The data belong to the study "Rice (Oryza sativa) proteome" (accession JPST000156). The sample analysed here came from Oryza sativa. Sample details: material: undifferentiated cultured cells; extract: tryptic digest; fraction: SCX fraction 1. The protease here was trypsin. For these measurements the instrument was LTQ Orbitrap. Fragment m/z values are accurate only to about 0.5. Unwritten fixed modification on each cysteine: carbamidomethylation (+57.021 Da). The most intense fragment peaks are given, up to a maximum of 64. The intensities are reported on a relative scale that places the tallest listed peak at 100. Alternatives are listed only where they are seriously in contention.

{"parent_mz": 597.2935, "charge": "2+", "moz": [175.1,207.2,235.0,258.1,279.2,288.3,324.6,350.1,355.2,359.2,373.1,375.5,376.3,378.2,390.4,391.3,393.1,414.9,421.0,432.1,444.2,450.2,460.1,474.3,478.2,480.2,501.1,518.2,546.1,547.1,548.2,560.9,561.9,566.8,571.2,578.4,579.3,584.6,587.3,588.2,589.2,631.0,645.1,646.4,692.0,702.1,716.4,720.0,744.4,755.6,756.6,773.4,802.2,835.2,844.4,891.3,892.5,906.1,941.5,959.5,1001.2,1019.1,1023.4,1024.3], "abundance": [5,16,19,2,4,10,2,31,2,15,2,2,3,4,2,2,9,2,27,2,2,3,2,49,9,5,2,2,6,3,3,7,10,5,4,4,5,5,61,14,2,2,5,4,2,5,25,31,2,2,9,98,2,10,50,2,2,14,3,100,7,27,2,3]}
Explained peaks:
175.1 → y1 +R
288.3 → y2 +L
359.2 → y3 +A
474.3 → y4 +D
587.3 → y5 +L
716.4 → y6 +E
773.4 → y7 +G
844.4 → y8 +A
959.5 → y9 +D
480.2 → y9^2
561.9 → y10^2 +Y
235.0 → b2 +AY
350.1 → b3 +D
421.0 → b4 +A
478.2 → b5 +G
941.5 → y9-H2O
460.1 → b5-H2O
207.2 → a2
393.1 → a4
450.2 → a5
Hits:
* AYDAGELDALR, 99%
Calculated monoisotopic mass: 1192.5724 Da
Mass error: +0.0 ppm
Explained intensity: 71%
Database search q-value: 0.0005
Observed mass: 1192.572 Da
Order not shown by the fragments: none